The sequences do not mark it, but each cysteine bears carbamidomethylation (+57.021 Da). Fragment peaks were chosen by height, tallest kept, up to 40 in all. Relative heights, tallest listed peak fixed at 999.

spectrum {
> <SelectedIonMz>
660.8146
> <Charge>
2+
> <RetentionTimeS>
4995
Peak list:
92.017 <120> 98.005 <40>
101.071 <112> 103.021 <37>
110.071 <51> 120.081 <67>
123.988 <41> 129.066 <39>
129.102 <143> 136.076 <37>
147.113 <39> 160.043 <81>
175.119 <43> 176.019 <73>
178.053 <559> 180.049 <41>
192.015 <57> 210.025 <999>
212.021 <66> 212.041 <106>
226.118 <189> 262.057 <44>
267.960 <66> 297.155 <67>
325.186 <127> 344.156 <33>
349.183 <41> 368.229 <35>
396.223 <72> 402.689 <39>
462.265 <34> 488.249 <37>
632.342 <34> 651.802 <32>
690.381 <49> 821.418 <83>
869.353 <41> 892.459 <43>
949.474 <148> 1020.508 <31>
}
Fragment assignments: y1+ at 175.119, y3+ at 349.183, y4+ at 462.265, y6+ at 690.381, y7+ at 821.418, y8+ at 892.459, y9+ at 949.474, y10+ at 1020.508, b2+ at 129.066, a2+ at 101.071, parent-H2O++ at 651.802
Ranked matches:
1. AGDGAGAMEVLSSR [high, 99%]
Mods: none; Elemental formula: C52H89N17O21S; Theoretical neutral mass: 1319.6140 Da; Matched intensity: 16%; Backbone bonds with an ion: 9 of 13; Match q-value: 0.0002; Protein match: Uncharacterized transmembrane protein DDB_G0289901 (LOC104210960, A0A1U7UVL1)

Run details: In terms of species, the sample is from Nicotiana benthamiana. Recorded for this sample: material: leaves; extract: immunoprecipitation. Protein cleavage by trypsin. Source instrument: Q Exactive.